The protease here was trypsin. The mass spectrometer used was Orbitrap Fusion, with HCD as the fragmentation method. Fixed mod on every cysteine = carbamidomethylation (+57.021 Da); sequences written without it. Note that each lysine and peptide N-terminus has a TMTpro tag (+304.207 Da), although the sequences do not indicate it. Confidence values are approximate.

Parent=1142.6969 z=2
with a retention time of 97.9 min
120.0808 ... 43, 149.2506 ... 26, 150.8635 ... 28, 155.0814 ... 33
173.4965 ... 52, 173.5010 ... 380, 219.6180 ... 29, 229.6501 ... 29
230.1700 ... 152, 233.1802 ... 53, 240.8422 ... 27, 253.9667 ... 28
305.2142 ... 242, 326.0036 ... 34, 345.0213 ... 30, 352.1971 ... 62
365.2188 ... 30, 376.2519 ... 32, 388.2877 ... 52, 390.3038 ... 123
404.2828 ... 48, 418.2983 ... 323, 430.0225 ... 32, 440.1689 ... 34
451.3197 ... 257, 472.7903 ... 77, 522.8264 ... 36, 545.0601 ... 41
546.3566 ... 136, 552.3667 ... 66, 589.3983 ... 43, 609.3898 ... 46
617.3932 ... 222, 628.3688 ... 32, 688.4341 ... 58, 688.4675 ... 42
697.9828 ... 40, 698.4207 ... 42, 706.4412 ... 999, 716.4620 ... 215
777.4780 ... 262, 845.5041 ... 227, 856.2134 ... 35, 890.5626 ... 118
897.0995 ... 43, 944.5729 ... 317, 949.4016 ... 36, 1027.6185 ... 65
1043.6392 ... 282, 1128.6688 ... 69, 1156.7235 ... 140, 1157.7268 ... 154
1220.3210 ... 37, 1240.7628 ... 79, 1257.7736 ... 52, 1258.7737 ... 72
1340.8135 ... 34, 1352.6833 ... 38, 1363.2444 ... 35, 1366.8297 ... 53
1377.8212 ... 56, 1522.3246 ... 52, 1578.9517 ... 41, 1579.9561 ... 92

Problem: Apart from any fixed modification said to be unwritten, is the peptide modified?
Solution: None.

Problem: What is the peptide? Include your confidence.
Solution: LQAVEVVITHLAPGTK, 99%

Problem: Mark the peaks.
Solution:
706.4412  y4
418.2983  b1
944.5729  b6
1043.6392  b7
777.4780  y5
451.3197  y1
305.2142  cleaved tag
845.5041  b5
617.3932  b3
716.4620  b4
1157.7268  b8 M+1
1156.7235  b8
546.3566  b2
390.3038  a1
890.5626  y6
1258.7737  b9 M+1
1128.6688  y8
552.3667  y2
1027.6185  y7
352.1971  int ITH
688.4341  y4-H2O
1257.7736  b9
609.3898  y3
589.3983  a3
688.4675  a4
1578.9517  b12
1340.8135  y10
155.0814  int PG

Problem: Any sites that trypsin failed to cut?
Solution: No.

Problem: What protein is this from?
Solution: Calcium-regulated heat stable protein 1 (Carhsp1, Q9WU49), residues 121 to 136.

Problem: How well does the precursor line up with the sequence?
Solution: A theoretical m/z of 1142.6979 puts the error at -0.8 ppm.

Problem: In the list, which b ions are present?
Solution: b1, b2, b3, b4, b5, b6, b7, b8, b9 and b12.